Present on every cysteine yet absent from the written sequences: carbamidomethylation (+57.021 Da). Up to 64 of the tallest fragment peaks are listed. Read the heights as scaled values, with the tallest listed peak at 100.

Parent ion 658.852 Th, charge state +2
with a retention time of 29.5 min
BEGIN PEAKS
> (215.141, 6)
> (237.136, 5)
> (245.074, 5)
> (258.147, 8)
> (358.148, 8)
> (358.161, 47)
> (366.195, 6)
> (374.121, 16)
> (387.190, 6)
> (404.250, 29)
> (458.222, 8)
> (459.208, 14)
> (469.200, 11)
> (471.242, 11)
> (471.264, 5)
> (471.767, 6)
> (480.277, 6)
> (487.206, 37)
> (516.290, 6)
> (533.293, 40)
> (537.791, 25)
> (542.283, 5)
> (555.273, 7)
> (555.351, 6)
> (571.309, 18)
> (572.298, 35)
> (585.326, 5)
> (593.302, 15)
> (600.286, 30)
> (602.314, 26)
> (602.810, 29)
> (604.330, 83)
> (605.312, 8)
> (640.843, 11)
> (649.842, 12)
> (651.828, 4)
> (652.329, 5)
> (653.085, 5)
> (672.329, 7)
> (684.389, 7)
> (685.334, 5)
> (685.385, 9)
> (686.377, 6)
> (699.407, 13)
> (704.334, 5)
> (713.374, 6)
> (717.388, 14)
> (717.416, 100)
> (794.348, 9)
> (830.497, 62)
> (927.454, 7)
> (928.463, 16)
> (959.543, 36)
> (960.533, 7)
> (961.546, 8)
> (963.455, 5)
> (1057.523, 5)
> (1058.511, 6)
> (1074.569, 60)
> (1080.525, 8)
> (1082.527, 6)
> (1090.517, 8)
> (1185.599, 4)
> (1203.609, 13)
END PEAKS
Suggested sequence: LEDELLAEKEK 0.99
Formula: C57H97N13O22
Monoisotopic mass: 1315.6871 Da
Explained intensity: 76%
Bond coverage: 8 of 10
Measured neutral mass: 1315.689 Da
Peak identities:
ion	m/z
y3	404.250
y4	533.293
y5	604.330
y6	717.416
y7	830.497
y8	959.543
y8++	480.277
y9	1074.569
y9++	537.791
y10	1203.609
y10++	602.314
b3	358.161
b4	487.206
b5	600.286
b6	713.374
y2-H2O	258.147
y6-H2O	699.407
y8-H2O++	471.264
y8-NH3++	471.767
y10-H2O	1185.599
y10-H2O++	593.302
b4-H2O	469.200
a2	215.141
a4	459.208
a5	572.298
precursor-H2O++	649.842
internal EDE	374.121
internal EKE	387.190
internal AEKE	458.222
y10++ 13C	602.810

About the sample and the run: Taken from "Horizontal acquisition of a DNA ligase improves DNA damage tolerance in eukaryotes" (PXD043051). Sample: Adineta vaga. Sample conditions: material: whole animal soluble protein extract. Peptides were produced with trypsin as the protease. Data acquired on timsTOF Pro.